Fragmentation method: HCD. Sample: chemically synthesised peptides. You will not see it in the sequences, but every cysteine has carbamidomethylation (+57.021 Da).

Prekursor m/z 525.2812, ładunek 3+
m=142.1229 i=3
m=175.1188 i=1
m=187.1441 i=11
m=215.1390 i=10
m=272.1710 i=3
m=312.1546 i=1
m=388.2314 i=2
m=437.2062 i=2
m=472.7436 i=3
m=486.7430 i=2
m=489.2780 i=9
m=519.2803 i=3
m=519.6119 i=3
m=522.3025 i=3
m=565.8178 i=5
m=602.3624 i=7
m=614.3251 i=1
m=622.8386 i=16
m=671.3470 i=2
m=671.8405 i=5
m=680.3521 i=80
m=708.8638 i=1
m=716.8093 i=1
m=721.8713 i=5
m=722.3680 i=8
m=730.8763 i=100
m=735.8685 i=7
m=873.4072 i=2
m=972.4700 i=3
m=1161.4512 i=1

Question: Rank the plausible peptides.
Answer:
1) ITDNSGREVITVNR	0.99

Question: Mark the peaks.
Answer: 175.12 y1 | 187.14 a2 | 215.14 b2 | 312.15 b3-H2O | 388.23 y3 | 437.21 b8 2+ | 486.74 b9 2+ | 489.28 y4 | 519.28 parent-H2O 3+ | 519.61 parent-H2O 3+ isotope | 522.30 y9 2+ | 565.82 y10 2+ | 602.36 y5 | 614.33 y11-NH3 2+ | 622.84 y11 2+ | 671.35 y12-H2O 2+ | 671.84 y12-NH3 2+ | 680.35 y12 2+ | 721.87 y13-H2O 2+ | 722.37 y13-NH3 2+ | 730.88 y13 2+ | 873.41 b8 | 972.47 b9

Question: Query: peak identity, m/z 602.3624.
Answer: Ion: y5. m/z: 602.3624. Corresponds to the last 5 residues (ITVNR), charge 1+.